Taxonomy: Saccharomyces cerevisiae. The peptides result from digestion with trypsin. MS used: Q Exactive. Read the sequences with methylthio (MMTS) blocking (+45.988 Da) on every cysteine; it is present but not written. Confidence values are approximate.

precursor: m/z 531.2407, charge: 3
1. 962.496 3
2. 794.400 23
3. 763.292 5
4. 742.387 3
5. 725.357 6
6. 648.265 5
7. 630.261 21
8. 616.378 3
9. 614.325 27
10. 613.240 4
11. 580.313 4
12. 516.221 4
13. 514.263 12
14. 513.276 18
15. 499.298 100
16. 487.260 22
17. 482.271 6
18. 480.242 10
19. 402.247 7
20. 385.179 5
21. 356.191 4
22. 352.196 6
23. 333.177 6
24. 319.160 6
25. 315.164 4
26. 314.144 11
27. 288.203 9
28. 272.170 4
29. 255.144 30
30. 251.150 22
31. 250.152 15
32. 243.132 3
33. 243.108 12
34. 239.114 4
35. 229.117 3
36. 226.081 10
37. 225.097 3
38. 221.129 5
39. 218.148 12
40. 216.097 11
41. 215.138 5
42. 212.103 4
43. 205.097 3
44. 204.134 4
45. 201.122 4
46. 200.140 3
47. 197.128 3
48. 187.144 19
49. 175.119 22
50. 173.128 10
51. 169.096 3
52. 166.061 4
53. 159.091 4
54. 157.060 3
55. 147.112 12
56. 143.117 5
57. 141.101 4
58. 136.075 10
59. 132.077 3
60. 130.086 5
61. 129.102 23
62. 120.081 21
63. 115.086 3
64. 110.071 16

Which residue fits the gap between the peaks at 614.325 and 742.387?
The peaks are 128.062 apart, matching glutamine (Q) with residue mass 128.059.

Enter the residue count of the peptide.
13 amino acid residues.

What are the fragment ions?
{"y1": 175.119, "y2": 288.203, "y3": 402.247, "y4": 499.298, "y4^2": 250.152, "y5": 614.325, "y6": 742.387, "b2": 251.150, "b3": 352.196, "b5": 648.265, "b6": 763.292, "y4-NH3": 482.271, "y6-NH3": 725.357, "b5-H2O": 630.261, "internal-PN": 212.103, "internal-SQ": 216.097, "internal-HT": 239.114, "immonium H": 110.071, "immonium F": 120.081}

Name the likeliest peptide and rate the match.
LHTFCDSQDPNLR, 90%

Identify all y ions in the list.
y1, y2, y3, y4, y5 and y6.